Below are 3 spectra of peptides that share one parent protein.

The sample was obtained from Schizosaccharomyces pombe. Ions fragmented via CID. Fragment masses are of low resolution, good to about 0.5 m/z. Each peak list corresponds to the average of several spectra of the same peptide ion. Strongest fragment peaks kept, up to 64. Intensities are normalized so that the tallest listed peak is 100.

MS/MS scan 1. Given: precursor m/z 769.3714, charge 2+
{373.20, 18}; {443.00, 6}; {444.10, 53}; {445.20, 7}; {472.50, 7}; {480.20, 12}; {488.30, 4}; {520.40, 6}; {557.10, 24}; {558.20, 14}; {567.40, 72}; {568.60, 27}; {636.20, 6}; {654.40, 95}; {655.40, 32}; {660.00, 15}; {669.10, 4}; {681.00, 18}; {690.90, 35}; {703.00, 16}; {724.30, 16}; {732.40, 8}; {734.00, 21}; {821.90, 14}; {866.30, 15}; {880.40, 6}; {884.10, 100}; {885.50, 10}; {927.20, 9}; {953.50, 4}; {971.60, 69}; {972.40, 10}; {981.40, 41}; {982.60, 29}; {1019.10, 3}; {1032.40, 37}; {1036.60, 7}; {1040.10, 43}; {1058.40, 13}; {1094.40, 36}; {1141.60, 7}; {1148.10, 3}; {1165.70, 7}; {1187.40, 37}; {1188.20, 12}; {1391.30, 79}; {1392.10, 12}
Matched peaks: 373.20 is b(4), 444.10 is b(5), 445.20 is b(5) iso1, 480.20 is y(3), 557.10 is b(6), 567.40 is y(4), 568.60 is y(4) iso1, 636.20 is y(5)-H2O, 654.40 is y(5) or y(12)++, 866.30 is y(7) or b(9)-H2O, 884.10 is b(9), 953.50 is b(10)-H2O, 971.60 is b(10), 972.40 is b(10) iso1, 981.40 is y(8), 982.60 is y(8) iso1, 1058.40 is b(11), 1094.40 is y(9), 1165.70 is y(10), 1187.40 is b(12)-H2O, 1391.30 is b(13)
Plausible peptides:
1. C[+39.9949]SAAALDVLSSFWK - 99%

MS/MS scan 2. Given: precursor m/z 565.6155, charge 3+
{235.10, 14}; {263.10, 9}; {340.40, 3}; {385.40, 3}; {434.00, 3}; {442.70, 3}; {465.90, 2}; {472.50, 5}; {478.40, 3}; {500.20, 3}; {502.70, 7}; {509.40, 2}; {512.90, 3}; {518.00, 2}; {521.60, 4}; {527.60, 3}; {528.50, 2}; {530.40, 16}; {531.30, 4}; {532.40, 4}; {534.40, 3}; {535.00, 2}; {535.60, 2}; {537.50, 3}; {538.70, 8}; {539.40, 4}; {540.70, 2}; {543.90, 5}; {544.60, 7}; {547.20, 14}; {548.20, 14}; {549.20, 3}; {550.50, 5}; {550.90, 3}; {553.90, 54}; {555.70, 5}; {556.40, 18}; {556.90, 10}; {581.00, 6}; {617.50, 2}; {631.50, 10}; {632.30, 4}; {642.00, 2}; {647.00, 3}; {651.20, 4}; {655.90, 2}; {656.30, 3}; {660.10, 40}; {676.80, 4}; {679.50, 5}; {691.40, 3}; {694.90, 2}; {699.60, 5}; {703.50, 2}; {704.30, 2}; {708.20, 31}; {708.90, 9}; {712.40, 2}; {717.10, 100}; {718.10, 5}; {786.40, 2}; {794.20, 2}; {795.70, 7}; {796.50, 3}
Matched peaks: 235.10 is a(2), 263.10 is b(2), 385.40 is y(3), 532.40 is y(4), 631.50 is y(10)++, 660.10 is y(11)++, 679.50 is y(5), 691.40 is b(6), 717.10 is y(12)++
Plausible peptides:
1. DFNGTRPLDFM[+15.9949]IPR - 99%

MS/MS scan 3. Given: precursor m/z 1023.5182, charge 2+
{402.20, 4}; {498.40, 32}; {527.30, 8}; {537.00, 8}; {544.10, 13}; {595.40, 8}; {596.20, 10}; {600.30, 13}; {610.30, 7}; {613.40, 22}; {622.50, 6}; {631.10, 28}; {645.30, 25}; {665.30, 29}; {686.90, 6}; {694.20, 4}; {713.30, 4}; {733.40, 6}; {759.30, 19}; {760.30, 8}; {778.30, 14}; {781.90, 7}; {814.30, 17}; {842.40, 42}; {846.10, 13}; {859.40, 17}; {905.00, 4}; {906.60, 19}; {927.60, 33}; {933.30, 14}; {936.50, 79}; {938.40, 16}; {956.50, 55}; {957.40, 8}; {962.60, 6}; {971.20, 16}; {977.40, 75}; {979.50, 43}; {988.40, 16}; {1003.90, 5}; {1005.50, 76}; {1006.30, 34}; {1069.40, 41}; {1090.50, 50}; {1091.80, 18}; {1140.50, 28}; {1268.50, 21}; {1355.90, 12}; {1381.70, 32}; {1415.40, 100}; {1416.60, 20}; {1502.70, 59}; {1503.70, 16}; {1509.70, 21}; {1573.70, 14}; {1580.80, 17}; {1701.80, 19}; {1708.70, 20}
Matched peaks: 527.30 is b(5)-NH3, 537.00 is y(5), 544.10 is b(5), 631.10 is b(6), 665.30 is y(6), 778.30 is y(7), 906.60 is y(8), 938.40 is b(9)-H2O, 956.50 is b(9), 957.40 is b(9) iso1, 977.40 is y(9), 1069.40 is b(10), 1090.50 is y(10), 1140.50 is b(11), 1268.50 is b(12), 1381.70 is b(13), 1415.40 is y(13), 1416.60 is y(13) iso1, 1502.70 is y(14), 1503.70 is y(14) iso1, 1509.70 is b(14), 1573.70 is y(15), 1580.80 is b(15), 1701.80 is y(16), 1708.70 is b(16)
Plausible peptides:
1. ASWQASPEVLAQIQAQYGV - 99%

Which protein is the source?
Importin subunit beta-2 (kap104, O14089).

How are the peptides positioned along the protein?
DFNGTRPLDFMIPR (169-182), CSAAALDVLSSFWK (395-408), ASWQASPEVLAQIQAQYGV (892-910).

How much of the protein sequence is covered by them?
Of 910 residues, they cover 47 (5%).